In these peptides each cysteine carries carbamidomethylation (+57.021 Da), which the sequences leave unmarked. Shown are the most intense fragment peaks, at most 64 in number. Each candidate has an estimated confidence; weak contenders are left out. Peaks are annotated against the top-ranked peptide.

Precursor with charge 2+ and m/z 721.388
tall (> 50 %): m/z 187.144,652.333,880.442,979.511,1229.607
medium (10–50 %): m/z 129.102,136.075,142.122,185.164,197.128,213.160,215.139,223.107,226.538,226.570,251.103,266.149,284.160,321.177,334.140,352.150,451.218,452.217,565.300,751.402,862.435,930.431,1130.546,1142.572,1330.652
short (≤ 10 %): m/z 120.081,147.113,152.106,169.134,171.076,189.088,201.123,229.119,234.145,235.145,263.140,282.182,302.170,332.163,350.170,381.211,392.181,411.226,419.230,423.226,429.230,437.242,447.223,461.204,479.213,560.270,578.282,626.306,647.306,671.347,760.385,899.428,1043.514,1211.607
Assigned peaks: 136.075 is imm. Y, 185.164 is a2, 213.160 is b2, 671.347 is y5, 930.431 is y8, 1043.514 is y9, 1130.546 is y10, 1211.607 is y11-H2O, 1229.607 is y11
Suggested sequence: VIVSIGSDYYVAR (90%)
Modifications: none
Formula: C66H104N16O20
Matched intensity: 16%
Protein: Maltose/maltodextrin transport system permease protein (Ferpe_0983, H9UC50)
Organism: Fervidobacterium pennivorans
Order taken from the database: V1-I2, G6-D8, Y9-R13
Probably mixed in: ITSYVEVSLMSSK (2+), giving 147.113 is y1, 215.139 is b2, 234.145 is y2, 302.170 is b3, 321.177 is y3, 452.217 is y4, 565.300 is y5, 652.333 is y6, 751.402 is y7, 880.442 is y8, 979.511 is y9, 1142.572 is y10, 1330.652 is y12

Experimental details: Organism: Fervidobacterium pennivorans DSM 9078. The sample: strain: DSM 9078; genome: CP003260. Digestion protease: trypsin. Measurements were performed with Orbitrap Exploris 480 as the instrument.